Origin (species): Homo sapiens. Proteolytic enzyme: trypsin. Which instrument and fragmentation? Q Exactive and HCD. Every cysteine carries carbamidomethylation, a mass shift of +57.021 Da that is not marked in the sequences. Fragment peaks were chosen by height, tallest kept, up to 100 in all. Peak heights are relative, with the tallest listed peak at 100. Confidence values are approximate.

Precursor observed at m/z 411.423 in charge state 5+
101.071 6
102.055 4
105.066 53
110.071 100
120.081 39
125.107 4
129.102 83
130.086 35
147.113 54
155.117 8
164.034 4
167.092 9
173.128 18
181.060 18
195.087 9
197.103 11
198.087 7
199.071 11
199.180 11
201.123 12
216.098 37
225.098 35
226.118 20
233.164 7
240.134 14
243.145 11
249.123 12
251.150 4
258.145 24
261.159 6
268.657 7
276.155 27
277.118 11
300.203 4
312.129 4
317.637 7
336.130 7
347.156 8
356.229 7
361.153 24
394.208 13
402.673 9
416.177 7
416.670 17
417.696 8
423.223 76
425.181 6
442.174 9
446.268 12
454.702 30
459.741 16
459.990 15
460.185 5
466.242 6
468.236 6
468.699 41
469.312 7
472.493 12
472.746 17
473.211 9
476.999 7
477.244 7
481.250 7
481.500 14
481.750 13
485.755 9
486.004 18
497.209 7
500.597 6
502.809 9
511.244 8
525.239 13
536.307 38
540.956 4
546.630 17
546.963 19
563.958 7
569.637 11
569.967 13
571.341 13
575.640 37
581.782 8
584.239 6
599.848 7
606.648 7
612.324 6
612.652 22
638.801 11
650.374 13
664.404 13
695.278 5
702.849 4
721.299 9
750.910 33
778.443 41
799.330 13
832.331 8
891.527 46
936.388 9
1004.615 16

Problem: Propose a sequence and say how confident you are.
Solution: LSQSHSNTGHIINKLFEK, probability 0.99

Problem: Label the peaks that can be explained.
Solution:
147.113  y1 +K
276.155  y2 +E
423.223  y3 +F
536.307  y4 +L
268.657  y4++
664.404  y5 +K
778.443  y6 +N
891.527  y7 +I
446.268  y7++
1004.615  y8 +I
502.809  y8++
571.341  y9++ +H
599.848  y10++ +G
650.374  y11++ +T
750.910  y13++ +SN
546.630  y14+++ +H
575.640  y15+++ +S
201.123  b2 +LS
525.239  b10++
581.782  b11++ +I
129.102  y1-H2O
130.086  y1-NH3
258.145  y2-H2O
173.128  a2
167.092  internal-GH-CO
195.087  internal-GH
197.103  internal-SH-CO
198.087  internal-SQ-H2O
216.098  internal-SQ
225.098  internal-SH
233.164  internal-LF-CO
243.145  internal-NK
249.123  internal-FE-CO
251.150  internal-HI
261.159  internal-LF
277.118  internal-FE
312.129  internal-SHS
356.229  internal-INK
469.312  internal-IINK
101.071  imm(Q)
102.055  imm(E)
110.071  imm(H)
120.081  imm(F)
546.963  y14+++ isotope